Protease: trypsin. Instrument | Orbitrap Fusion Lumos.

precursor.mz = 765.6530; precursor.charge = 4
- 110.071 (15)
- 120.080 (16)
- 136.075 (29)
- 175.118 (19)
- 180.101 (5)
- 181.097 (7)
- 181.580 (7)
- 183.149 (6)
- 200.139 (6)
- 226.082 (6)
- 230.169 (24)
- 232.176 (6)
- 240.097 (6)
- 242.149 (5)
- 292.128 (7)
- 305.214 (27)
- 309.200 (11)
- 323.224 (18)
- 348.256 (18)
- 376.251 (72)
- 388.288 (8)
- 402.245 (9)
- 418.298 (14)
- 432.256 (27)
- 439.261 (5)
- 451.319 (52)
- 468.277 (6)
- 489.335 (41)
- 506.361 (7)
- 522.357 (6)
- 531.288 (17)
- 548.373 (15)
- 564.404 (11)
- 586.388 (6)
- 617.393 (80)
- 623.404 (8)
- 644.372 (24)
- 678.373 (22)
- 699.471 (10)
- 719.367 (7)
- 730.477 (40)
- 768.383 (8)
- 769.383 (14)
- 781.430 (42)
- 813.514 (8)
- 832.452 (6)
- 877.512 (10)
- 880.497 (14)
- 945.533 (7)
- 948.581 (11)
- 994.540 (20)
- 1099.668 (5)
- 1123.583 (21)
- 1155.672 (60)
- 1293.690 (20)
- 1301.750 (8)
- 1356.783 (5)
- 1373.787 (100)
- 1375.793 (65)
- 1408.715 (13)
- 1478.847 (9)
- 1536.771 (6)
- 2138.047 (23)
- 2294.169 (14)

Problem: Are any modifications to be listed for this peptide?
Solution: Yes, a TMTpro tag on the N-terminus and oxidation on M5.

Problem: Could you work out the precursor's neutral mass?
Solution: It is 3058.583 Da, since (m/z − 1.00728) × 4 gives that value.

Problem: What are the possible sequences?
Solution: (tmtpro)-AIQIM(ox)YQNLQQDGLENVHLEQVR
Reliability: secure, 99%
Lower-ranked matches: none

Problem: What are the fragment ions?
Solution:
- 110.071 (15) Imm-H
- 120.080 (16) unknown
- 136.075 (29) Imm-Y
- 175.118 (19) y1+
- 180.101 (5) unknown
- 181.097 (7) unknown
- 181.580 (7) unknown
- 183.149 (6) unknown
- 200.139 (6) unknown
- 226.082 (6) unknown
- 230.169 (24) unknown
- 232.176 (6) unknown
- 240.097 (6) unknown
- 242.149 (5) int IQ
- 292.128 (7) int YQ
- 305.214 (27) whole tag
- 309.200 (11) unknown
- 323.224 (18) unknown
- 348.256 (18) a1+
- 376.251 (72) b1+
- 388.288 (8) unknown
- 402.245 (9) y3+
- 418.298 (14) unknown
- 432.256 (27) unknown
- 439.261 (5) unknown
- 451.319 (52) unknown
- 468.277 (6) unknown
- 489.335 (41) b2+
- 506.361 (7) unknown
- 522.357 (6) unknown
- 531.288 (17) y4+
- 548.373 (15) unknown
- 564.404 (11) unknown
- 586.388 (6) unknown
- 617.393 (80) b3+
- 623.404 (8) unknown
- 644.372 (24) y5+
- 678.373 (22) unknown
- 699.471 (10) unknown
- 719.367 (7) unknown
- 730.477 (40) b4+
- 768.383 (8) unknown
- 769.383 (14) unknown
- 781.430 (42) y6+
- 813.514 (8) b5-CH4SO+
- 832.452 (6) unknown
- 877.512 (10) b5+
- 880.497 (14) y7+
- 945.533 (7) unknown
- 948.581 (11) unknown
- 994.540 (20) y8+
- 1099.668 (5) unknown
- 1123.583 (21) y9+
- 1155.672 (60) unknown
- 1293.690 (20) y11+
- 1301.750 (8) unknown
- 1356.783 (5) unknown
- 1373.787 (100) unknown
- 1375.793 (65) unknown
- 1408.715 (13) y12+
- 1478.847 (9) unknown
- 1536.771 (6) y13+
- 2138.047 (23) unknown
- 2294.169 (14) unknown
Apparently also in the isolation window: (tmtpro)-APILIATDVASR (2+), giving 432.26 y4+ | 586.39 b3+ | 699.47 b4+ | 719.37 y7+ | 832.45 y8+ | 945.53 y9+ | 1099.67 b8+ | 1155.67 y11+